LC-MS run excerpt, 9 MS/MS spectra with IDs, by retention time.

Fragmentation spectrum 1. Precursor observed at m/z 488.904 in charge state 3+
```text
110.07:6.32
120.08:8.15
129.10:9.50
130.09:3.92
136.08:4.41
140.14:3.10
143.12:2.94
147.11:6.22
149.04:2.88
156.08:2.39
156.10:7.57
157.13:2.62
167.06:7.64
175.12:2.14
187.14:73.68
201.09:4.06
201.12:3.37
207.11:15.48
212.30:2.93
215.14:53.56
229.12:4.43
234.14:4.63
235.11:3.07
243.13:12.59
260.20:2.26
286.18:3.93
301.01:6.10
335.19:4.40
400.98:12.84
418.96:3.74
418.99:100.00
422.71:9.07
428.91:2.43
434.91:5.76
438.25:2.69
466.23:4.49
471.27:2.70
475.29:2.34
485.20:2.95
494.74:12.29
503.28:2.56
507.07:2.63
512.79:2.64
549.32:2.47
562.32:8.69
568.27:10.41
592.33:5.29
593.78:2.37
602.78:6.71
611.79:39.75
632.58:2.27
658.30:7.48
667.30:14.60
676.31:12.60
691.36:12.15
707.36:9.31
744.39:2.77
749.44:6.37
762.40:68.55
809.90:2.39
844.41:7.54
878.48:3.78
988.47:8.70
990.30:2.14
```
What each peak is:
y1 +K: 147.11
y2 +S: 234.14
y3 +T: 335.19
y5 +GK[+72.0211]: 592.33
y6 +D: 707.36
y7 +H: 844.41
y7++: 422.71
y8++ +S: 466.23
y9 +G: 988.47
y9++: 494.74
y10++ +F: 568.27
y11++ +S: 611.79
y12++ +E: 676.31
b2 +LE: 243.13
y1-H2O: 129.10
y1-NH3: 130.09
y11-H2O++: 602.78
y12-H2O++: 667.30
a2: 215.14
immonium H: 110.07
immonium F: 120.08
Call: LESFGSHDGK[+72.0211]TSK
Est. probability: 0.90
Runners-up: n/a
Theoretical neutral mass: 1463.6892 Da
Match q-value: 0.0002
Protein match: Peptidyl-prolyl cis-trans isomerase (LOC113205128, A0A482JL23)

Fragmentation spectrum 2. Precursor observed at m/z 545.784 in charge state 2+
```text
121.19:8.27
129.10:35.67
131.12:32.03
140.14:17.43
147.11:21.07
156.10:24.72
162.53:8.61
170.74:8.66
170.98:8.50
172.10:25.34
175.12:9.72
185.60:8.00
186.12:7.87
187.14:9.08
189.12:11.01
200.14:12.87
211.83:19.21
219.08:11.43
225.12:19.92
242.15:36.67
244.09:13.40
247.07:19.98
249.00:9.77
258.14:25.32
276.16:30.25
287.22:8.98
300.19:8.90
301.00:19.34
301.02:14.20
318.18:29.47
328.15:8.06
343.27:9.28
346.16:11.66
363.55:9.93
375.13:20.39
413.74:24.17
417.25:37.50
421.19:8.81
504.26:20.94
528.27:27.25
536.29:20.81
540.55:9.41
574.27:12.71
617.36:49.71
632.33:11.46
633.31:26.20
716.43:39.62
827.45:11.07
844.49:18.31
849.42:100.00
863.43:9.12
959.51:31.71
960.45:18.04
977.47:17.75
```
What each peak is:
y1 +K: 147.11
y4 +GGG: 318.18
y5 +V: 417.25
y6 +K[+72.0211]: 617.36
y7 +V: 716.43
y8 +Q: 844.49
y9 +D: 959.51
b2 +MD: 247.07
b3 +Q: 375.13
y1-H2O: 129.10
y2-H2O: 186.12
y8-NH3: 827.45
a2: 219.08
Call: MDQVK[+72.0211]VGGGK
Est. probability: 0.90
Runners-up: n/a
Theoretical neutral mass: 1089.5488 Da
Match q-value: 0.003
Protein match: Lysosomal aspartic protease (LOC113217620, A0A6J1TJA7)

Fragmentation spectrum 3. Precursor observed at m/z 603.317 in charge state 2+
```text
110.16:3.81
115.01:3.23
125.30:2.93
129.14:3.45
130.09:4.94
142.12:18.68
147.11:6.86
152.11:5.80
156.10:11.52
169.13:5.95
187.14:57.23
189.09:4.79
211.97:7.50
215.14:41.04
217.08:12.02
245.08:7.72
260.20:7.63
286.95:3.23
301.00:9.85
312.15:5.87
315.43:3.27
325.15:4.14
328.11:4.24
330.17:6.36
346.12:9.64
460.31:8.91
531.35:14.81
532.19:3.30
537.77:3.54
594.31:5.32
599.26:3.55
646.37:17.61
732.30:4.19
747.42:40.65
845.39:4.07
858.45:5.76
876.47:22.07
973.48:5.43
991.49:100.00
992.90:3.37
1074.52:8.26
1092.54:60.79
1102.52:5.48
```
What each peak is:
y1 +K: 147.11
y2 +L: 260.20
y3 +K[+72.0211]: 460.31
y4 +A: 531.35
y5 +D: 646.37
y6 +T: 747.42
y7 +E: 876.47
y8 +D: 991.49
y9 +T: 1092.54
b2 +IT: 215.14
b3 +D: 330.17
y1-NH3: 130.09
y7-H2O: 858.45
y8-H2O: 973.48
y9-H2O: 1074.52
y9-H2O++: 537.77
b3-H2O: 312.15
a2: 187.14
prec-H2O++: 594.31
TD-CO internal: 189.09
TD internal: 217.08
DE internal: 245.08
TDE-H2O internal: 328.11
TDE internal: 346.12
Call: ITDETDAK[+72.0211]LK
Est. probability: 0.90
Runners-up: n/a
Theoretical neutral mass: 1204.6187 Da
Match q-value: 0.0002
Protein match: ATP synthase subunit alpha (LOC113206634, A0A482JNV8)

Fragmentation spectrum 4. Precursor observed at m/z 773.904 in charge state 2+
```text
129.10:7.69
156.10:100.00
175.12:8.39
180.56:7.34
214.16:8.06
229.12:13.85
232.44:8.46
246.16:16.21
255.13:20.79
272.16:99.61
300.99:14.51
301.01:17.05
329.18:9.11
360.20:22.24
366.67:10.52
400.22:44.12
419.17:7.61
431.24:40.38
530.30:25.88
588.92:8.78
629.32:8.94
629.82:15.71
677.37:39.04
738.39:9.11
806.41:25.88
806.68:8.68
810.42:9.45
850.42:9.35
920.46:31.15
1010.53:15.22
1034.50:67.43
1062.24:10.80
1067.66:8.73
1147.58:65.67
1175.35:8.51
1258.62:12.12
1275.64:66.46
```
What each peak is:
y1 +R: 175.12
y2 +A: 246.16
y3 +N: 360.20
y4 +A: 431.24
y5 +V: 530.30
y6 +F: 677.37
y7 +E: 806.41
y8 +N: 920.46
y9 +N: 1034.50
y10 +L: 1147.58
y11 +Q: 1275.64
b2 +AK[+72.0211]: 272.16
b3 +Q: 400.22
y11-NH3: 1258.62
y11-H2O++: 629.32
y11-NH3++: 629.82
b2-NH3: 255.13
K[+72.0211]Q internal: 329.18
Call: AK[+72.0211]QLNNEFVANAR
Est. probability: 0.90
Runners-up: n/a
Theoretical neutral mass: 1545.7900 Da
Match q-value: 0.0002

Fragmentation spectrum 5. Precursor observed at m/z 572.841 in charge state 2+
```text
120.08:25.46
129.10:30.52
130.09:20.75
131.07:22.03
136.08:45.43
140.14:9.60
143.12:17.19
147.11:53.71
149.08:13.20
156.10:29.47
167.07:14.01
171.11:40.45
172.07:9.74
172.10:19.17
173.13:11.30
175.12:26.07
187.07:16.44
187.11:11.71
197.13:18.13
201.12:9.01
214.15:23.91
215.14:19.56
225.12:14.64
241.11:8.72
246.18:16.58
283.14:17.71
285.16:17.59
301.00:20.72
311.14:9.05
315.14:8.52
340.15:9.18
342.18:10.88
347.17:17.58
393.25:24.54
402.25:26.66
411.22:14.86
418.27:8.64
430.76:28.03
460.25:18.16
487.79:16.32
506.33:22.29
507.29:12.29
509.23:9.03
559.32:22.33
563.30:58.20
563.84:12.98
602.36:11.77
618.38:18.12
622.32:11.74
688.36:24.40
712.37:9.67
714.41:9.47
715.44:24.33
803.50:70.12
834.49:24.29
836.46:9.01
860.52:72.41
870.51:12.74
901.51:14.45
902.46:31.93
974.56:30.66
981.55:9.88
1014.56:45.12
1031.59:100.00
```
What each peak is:
y1 +K: 147.11
y2 +V: 246.18
y3 +F: 393.25
y4 +L: 506.33
y6 +PK[+72.0211]: 803.50
y6++: 402.25
y7 +G: 860.52
y7++: 430.76
y8 +N: 974.56
y8++: 487.79
y9 +G: 1031.59
b2 +IG: 171.11
b3 +N: 285.16
b4 +G: 342.18
y1-H2O: 129.10
y1-NH3: 130.09
y9-NH3: 1014.56
b6-NH3: 622.32
a2: 143.12
prec-H2O++: 563.84
GN internal: 172.07
immonium F: 120.08
Call: IGNGPK[+72.0211]LFVK
Est. probability: 0.90
Runners-up: n/a
Theoretical neutral mass: 1143.6652 Da
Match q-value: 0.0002
Protein match: Calcium-transporting ATPase (LOC113212421, A0A6J1T0Z0)

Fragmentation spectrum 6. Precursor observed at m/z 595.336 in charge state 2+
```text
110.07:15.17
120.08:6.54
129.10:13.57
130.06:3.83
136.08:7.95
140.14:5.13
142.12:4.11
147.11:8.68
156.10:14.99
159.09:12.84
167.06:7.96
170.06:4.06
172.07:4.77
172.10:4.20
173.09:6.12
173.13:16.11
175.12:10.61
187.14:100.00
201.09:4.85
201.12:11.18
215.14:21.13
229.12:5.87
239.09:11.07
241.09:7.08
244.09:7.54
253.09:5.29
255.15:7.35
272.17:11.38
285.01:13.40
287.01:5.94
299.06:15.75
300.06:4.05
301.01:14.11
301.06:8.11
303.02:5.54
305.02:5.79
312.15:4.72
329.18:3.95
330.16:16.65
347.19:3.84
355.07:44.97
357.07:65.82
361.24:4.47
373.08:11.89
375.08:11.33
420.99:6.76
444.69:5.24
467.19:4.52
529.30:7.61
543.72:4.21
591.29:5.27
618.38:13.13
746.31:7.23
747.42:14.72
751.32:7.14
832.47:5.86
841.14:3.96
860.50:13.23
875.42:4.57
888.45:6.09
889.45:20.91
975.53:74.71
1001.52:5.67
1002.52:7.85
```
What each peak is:
y1 +K: 147.11
y3 +TI: 361.24
y5 +GK[+72.0211]: 618.38
y6 +E: 747.42
y7 +L: 860.50
y8 +D: 975.53
b2 +TI: 215.14
b3 +D: 330.16
y1-H2O: 129.10
b3-H2O: 312.15
a2: 187.14
Call: TIDLEGK[+72.0211]TIK
Est. probability: 0.90
Runners-up: n/a
Theoretical neutral mass: 1188.6602 Da
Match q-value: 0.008
Protein match: Ras-related protein Rab-1A (LOC113215643, A0A6J1TCU7)

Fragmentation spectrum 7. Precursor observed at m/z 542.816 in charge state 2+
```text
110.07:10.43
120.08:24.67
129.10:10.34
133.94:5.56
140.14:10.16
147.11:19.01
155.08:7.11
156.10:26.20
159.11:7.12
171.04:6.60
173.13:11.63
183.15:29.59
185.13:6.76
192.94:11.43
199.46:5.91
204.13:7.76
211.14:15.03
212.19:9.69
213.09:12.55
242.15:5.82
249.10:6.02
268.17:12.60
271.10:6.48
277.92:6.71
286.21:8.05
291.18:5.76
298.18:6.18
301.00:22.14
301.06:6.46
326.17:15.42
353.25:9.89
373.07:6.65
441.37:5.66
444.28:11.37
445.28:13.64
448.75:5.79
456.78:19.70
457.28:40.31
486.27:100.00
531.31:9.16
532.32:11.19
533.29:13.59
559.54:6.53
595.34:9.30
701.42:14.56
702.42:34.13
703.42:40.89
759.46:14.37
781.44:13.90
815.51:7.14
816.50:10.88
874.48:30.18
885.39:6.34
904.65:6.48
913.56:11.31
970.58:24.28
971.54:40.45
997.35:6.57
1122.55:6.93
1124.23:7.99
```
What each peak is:
y1 +K: 147.11
y2 +G: 204.13
y4 +K[+72.0211]E: 533.29
y6 +LI: 759.46
y7 +D: 874.48
y8 +P: 971.54
y8++: 486.27
b2 +IP: 211.14
b3 +D: 326.17
y1-H2O: 129.10
a2: 183.15
a3: 298.18
Call: IPDLIK[+72.0211]EGK
Est. probability: 0.90
Runners-up: n/a
Theoretical neutral mass: 1083.6176 Da
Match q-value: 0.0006
Protein match: Large ribosomal subunit protein P2 (LOC113213871, A0A6J1T7K4)

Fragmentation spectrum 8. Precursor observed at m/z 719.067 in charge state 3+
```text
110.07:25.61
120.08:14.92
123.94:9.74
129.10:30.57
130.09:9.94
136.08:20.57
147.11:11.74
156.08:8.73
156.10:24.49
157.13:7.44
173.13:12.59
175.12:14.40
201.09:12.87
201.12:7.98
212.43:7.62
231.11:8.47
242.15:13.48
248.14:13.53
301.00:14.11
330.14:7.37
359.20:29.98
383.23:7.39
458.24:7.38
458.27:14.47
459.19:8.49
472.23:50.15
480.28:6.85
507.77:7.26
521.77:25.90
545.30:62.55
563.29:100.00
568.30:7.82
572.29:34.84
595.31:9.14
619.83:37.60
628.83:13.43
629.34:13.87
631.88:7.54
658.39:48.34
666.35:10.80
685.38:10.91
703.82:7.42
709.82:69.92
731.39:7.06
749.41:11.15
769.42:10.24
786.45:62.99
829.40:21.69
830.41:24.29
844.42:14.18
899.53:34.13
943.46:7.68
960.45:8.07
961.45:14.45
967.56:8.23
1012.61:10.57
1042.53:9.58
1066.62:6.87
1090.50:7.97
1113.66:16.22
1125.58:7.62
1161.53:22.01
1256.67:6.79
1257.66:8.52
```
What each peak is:
y1 +R: 175.12
y3 +PS: 359.20
y4 +V: 458.27
y5 +S: 545.30
y6 +I: 658.39
y7 +Q: 786.45
y8 +L: 899.53
y9 +L: 1012.61
y10 +T: 1113.66
b7: 943.46
b7++: 472.23
b8 +V: 1042.53
b8++: 521.77
b9++ +T: 572.29
b10 +L: 1256.67
b10++: 628.83
b11++ +L: 685.38
b12++ +Q: 749.41
y7-NH3: 769.42
b9-H2O++: 563.29
b10-H2O++: 619.83
VT-CO internal: 173.13
VT internal: 201.12
LQ internal: 242.15
immonium H: 110.07
b10++ iso1: 629.34
Call: HPEHLEK[+72.0211]VTLLQISVPSR
Est. probability: 0.90
Runners-up: n/a
Theoretical neutral mass: 2154.1797 Da
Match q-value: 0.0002
Protein match: Uncharacterized protein LOC113202601 (LOC113202601, A0A6J1S1K6)

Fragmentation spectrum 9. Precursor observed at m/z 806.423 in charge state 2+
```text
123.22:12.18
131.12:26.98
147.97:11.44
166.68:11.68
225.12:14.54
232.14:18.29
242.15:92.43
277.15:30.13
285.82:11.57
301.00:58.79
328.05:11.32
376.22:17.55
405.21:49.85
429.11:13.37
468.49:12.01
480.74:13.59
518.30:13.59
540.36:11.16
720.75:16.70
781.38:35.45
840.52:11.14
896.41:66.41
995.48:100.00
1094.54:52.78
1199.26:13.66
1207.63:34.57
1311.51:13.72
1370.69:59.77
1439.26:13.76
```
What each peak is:
y2 +GR: 232.14
y6: 781.38
y7 +D: 896.41
y8 +V: 995.48
y9 +V: 1094.54
y10 +L: 1207.63
y11 +Y: 1370.69
b2 +LQ: 242.15
b3 +Y: 405.21
b4 +L: 518.30
b2-NH3: 225.12
YL internal: 277.15
YLV internal: 376.22
Call: LQYLVVDYAK[+72.0211]DGR
Est. probability: 0.90
Runners-up: n/a
Theoretical neutral mass: 1610.8304 Da
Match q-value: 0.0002
Protein match: Protein yellow-like (LOC113218104, A0A6J1TMQ6)

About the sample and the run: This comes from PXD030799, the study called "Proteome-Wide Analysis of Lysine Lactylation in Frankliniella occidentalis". Biological source: Frankliniella sp. BIOUG14947-G11. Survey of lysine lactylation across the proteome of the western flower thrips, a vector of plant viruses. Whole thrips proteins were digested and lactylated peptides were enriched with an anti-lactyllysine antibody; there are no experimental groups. Experimental condition: material: whole insect; extract: anti-lactyllysine immunoaffinity enrichment. Protein digestion was performed with trypsin. For these measurements the instrument was Q Exactive HF and fragmentation was done by HCD.